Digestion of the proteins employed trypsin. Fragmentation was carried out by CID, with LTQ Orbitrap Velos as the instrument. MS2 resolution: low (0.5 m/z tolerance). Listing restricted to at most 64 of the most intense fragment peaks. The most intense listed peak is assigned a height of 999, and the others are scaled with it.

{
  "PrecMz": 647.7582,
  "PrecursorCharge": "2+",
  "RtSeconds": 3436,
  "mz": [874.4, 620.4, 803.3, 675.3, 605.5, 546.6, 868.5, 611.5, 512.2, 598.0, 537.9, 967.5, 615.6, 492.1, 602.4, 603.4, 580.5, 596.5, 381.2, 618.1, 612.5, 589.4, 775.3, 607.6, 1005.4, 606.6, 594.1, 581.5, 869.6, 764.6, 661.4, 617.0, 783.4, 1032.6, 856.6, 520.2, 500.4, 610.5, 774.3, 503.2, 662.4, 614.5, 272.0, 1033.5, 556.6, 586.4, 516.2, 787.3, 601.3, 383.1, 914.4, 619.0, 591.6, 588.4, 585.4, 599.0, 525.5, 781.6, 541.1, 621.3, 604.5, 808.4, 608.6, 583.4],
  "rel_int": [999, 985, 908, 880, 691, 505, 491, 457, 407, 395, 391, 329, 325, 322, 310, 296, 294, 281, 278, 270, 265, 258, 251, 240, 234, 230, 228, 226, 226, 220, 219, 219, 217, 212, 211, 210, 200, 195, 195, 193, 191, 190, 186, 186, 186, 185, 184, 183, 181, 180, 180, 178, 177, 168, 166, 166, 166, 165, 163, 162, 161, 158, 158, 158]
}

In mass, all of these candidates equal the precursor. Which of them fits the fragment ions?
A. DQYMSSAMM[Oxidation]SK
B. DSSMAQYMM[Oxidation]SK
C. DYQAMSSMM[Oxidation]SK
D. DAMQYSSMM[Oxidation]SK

B, DSSMAQYMM[Oxidation]SK. Count of matched b and y ions: 6 for A, 12 for B, 5 for C and 5 for D.

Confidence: high, 95%
Peaks accounted for: {"272.0": "b3-H2O+", "381.2": "y3+", "492.1": "b5+", "503.2": "y8++", "512.2": "y4+", "675.3": "y5+", "783.4": "b7+", "803.3": "y6+", "874.4": "y7+", "914.4": "b8+", "1005.4": "y8+"}